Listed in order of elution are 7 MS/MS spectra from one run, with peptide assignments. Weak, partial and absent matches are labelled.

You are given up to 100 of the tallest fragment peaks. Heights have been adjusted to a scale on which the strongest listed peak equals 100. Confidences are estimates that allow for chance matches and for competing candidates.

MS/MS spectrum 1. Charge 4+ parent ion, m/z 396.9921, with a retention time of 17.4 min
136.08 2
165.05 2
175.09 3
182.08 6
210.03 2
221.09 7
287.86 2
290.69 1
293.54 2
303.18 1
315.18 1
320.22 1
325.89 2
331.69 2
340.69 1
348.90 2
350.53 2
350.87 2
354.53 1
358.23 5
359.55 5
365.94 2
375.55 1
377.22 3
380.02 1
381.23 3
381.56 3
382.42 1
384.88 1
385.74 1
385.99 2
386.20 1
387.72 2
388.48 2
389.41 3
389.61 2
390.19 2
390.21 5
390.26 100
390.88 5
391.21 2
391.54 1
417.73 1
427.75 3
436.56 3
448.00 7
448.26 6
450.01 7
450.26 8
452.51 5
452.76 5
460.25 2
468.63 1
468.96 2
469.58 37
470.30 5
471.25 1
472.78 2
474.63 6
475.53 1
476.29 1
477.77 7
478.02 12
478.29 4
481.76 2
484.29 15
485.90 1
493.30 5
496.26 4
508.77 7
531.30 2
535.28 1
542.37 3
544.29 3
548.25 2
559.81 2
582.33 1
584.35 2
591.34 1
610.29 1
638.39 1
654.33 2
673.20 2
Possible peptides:
1. KRVRKLPPNWKY	90%
Modified residues: none
Elemental formula: C75H121N23O15
Theoretical neutral mass: 1583.9413 Da
Species: Chlamydomonas reinhardtii
Peak labels:
| m/z | ion |
|---|---|
| 182.08 | y1 |
| 496.26 | y3 |
| 293.54 | b7^3 |
| 136.08 | imm(Y) |
| 325.89 | b8^3 |
| 468.96 | b11^3+i |
| 638.39 | b10^2 |
| 610.29 | y4 |
| 468.63 | b11^3 |

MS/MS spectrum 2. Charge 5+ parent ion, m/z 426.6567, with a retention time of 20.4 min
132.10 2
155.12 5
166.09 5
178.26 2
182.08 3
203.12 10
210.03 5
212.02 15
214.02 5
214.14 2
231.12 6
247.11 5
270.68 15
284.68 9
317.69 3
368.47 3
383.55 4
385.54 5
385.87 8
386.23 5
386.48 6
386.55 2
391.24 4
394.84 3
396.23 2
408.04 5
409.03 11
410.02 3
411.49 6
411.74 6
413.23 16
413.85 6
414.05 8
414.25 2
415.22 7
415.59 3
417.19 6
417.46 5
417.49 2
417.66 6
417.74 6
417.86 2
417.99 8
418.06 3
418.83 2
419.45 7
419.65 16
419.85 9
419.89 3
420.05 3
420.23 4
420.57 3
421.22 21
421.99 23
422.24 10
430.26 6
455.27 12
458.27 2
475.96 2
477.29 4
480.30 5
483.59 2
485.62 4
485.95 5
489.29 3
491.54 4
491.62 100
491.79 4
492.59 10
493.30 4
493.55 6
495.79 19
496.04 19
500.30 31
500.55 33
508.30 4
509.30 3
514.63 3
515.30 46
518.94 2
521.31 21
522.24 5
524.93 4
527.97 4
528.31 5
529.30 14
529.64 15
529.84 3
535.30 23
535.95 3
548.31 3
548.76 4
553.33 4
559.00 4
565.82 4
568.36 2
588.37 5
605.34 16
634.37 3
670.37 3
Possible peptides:
1. VRQAINSGKPKPPPATKNIL	90%
Modified residues: none
Elemental formula: C95H165N29O26
Theoretical neutral mass: 2128.2481 Da
Species: Chlamydomonas reinhardtii
Peak labels:
| m/z | ion |
|---|---|
| 521.31 | y15^3 |
| 455.27 | b4 |
| 284.68 | b5^2 |
| 588.37 | y5 |
| 559.00 | y16^3 |
| 514.63 | b15^3 |
| 548.31 | b16^3 |
| 568.36 | b5 |
| 132.10 | y1 |

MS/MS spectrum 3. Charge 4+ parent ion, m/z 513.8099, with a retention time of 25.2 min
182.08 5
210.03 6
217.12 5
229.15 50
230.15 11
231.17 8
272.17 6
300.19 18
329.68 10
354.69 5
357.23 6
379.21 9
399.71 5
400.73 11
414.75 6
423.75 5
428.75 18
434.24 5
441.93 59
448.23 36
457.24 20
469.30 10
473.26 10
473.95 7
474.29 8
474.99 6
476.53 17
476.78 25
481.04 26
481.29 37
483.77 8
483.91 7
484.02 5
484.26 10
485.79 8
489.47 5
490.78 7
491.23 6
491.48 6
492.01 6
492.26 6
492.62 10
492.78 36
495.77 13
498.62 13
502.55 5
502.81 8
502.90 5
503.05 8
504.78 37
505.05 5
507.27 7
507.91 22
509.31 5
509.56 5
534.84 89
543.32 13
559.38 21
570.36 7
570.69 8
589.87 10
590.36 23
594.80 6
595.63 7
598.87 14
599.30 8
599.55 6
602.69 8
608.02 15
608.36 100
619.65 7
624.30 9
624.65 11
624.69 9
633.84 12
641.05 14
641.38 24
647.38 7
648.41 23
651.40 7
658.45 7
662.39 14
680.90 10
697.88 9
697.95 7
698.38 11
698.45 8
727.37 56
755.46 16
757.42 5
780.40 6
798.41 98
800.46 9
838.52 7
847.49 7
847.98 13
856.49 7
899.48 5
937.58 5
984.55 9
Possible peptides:
1. TKNAKDVVQPGQKVTVKVL	99%
Modified residues: none
Elemental formula: C91H162N26O27
Theoretical neutral mass: 2051.2103 Da
Peak labels:
| m/z | ion |
|---|---|
| 608.36 | y17^3 |
| 534.84 | y10^2 |
| 492.78 | b9^2 |
| 641.38 | b18^3+i |
| 648.41 | y12^2 |
| 590.36 | y11-NH3^2 |
| 559.38 | y5 |
| 300.19 | int. VTV |
| 428.75 | b8^2 |
| 755.46 | y14^2 |
| 608.02 | b17^3 |
| 598.87 | y11^2 |
| 641.05 | b18^3 |
| 543.32 | b5 |
| 498.62 | b14^3 |
| 847.98 | b16^2+i |
| 633.84 | b12^2 |
| 698.38 | b13^2+i |
| 230.15 | b2 |
| 484.26 | b9-NH3^2 |
| 589.87 | y11-H2O^2 |
| 329.68 | b6^2 |
| 379.21 | b7^2 |
| 697.88 | b13^2 |
| 984.55 | b9 |
| 483.77 | b9-H2O^2 |
| 231.17 | y2 |
| 856.49 | b8 |
| 847.49 | b16^2 |
| 658.45 | y6 |
| 272.17 | b5^2 |
| 509.31 | precursor-H2O^4 |
| 757.42 | b7 |
| 509.56 | precursor-NH3^4 |

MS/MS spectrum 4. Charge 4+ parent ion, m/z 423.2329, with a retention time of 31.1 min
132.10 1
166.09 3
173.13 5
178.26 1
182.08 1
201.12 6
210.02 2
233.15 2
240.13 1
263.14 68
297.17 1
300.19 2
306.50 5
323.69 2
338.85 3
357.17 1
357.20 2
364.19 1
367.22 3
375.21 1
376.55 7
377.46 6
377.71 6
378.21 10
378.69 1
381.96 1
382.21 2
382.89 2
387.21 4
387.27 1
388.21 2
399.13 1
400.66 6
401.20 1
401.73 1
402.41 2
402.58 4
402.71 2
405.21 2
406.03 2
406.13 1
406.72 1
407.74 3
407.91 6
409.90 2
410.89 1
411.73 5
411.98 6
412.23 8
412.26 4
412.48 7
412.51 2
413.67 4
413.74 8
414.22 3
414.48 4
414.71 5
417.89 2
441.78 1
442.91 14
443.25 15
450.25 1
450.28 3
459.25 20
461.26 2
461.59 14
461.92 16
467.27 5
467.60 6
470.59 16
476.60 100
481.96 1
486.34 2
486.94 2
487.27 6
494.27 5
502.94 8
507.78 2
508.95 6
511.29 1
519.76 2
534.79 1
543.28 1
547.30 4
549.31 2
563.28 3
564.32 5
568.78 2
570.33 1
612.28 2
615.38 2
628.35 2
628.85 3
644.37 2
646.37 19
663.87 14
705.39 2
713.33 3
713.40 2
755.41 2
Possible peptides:
1. KKHTGHDLPLQATPF	99%
Modified residues: none
Elemental formula: C77H120N22O21
Theoretical neutral mass: 1688.8998 Da
Peak labels:
| m/z | ion |
|---|---|
| 476.60 | b13^3 |
| 263.14 | y2 |
| 459.25 | b8^2 |
| 443.25 | b12^3+i |
| 442.91 | b12^3 |
| 663.87 | b12^2 |
| 376.55 | b10^3 |
| 508.95 | b14^3 |
| 306.50 | b8^3 |
| 564.32 | b10^2 |
| 563.28 | y5 |
| 166.09 | y1 |
| 338.85 | b9^3 |
| 755.41 | y7-H2O |
| 628.35 | b11^2 |
| 402.71 | b7^2 |
| 507.78 | b9^2 |
| 705.39 | b13-H2O^2 |
| 364.19 | y3 |
| 450.25 | b8-H2O^2 |
| 511.29 | int. PLQAT |

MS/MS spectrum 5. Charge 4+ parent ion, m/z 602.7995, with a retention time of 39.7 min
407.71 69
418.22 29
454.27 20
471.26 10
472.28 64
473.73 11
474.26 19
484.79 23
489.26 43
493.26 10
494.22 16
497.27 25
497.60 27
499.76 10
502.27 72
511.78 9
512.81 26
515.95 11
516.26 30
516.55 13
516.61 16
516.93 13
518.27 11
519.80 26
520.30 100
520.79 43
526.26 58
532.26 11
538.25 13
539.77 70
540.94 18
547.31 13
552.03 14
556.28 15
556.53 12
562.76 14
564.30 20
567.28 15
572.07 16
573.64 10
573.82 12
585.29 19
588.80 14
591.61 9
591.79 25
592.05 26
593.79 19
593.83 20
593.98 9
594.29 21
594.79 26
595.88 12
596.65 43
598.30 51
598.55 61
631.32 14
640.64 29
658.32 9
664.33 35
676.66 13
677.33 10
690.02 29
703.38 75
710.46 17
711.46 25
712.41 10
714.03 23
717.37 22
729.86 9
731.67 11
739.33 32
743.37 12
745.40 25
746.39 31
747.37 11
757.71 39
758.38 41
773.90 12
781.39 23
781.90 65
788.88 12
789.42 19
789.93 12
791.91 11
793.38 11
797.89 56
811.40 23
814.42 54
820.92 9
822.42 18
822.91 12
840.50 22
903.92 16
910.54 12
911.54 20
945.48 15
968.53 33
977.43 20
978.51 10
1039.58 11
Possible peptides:
1. HMERLAEQEKSGPTPDIAGRW	90%
Modified residues: none
Elemental formula: C103H162N32O33S
Theoretical neutral mass: 2407.1703 Da
Species: Chlamydomonas reinhardtii
Peak labels:
| m/z | ion |
|---|---|
| 407.71 | y7^2 |
| 598.55 | precursor-NH3^4 |
| 797.89 | b14^2 |
| 814.42 | y7 |
| 598.30 | precursor-H2O^4 |
| 489.26 | y4 |
| 757.71 | y20^3 |
| 664.33 | b18^3 |
| 418.22 | y3 |
| 640.64 | b17^3 |
| 714.03 | y19^3 |
| 717.37 | y6 |
| 903.92 | b16^2 |
| 562.76 | b9^2 |
| 788.88 | b14-H2O^2 |
| 532.26 | b14^3 |
| 747.37 | b13^2 |

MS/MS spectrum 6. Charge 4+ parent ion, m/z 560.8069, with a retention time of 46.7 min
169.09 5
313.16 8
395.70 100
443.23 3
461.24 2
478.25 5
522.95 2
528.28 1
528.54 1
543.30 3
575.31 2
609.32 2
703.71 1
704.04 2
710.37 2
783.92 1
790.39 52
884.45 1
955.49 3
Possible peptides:
1. KARRADEAAIAGDIQVSEARL	60%
Peak labels:
| m/z | ion |
|---|---|
| 575.31 | y5 |
| 522.95 | b15^3 |
| 704.04 | b20^3+i |
| 703.71 | b20^3 |
| 783.92 | b15^2 |

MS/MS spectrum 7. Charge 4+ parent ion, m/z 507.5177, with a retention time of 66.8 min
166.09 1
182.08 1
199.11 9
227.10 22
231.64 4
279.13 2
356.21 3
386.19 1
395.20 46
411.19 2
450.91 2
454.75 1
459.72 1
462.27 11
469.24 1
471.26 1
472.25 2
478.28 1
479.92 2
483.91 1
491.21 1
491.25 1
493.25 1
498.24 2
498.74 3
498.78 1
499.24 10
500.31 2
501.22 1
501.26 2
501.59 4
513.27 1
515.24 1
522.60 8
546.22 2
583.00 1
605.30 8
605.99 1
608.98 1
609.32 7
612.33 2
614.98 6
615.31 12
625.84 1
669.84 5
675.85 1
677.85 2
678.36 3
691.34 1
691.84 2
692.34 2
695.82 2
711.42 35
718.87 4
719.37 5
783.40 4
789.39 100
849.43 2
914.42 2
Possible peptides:
1. AIAGLHDPRVGYWEPAKF	90%
Modified residues: none
Elemental formula: C96H139N25O24
Theoretical neutral mass: 2026.0425 Da
Species: Chlamydomonas reinhardtii
Peak labels:
| m/z | ion |
|---|---|
| 615.31 | y16^3+i |
| 462.27 | y4 |
| 499.24 | y8^2 |
| 522.60 | b14^3 |
| 614.98 | y16^3 |
| 719.37 | b13^2+i |
| 783.40 | b14^2 |
| 718.87 | b13^2 |
| 231.64 | y4^2 |
| 678.36 | b7 |
| 166.09 | y1 |
| 625.84 | b12^2 |

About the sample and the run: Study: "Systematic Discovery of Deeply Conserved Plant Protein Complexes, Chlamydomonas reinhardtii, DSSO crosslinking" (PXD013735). Sample: Chlamydomonas reinhardtii. Experimental condition: run type: fraction series; strain: UTEX 90; material: whole-cell native extract; treatment: DSSO crosslinking (0.5 mM, 1 hour); extract: size exclusion chromatography fraction of native extract; fraction: SEC fraction 15. Proteins were subjected to digestion with chymotrypsin. Note that the data were acquired on Orbitrap Fusion Lumos with CID fragmentation.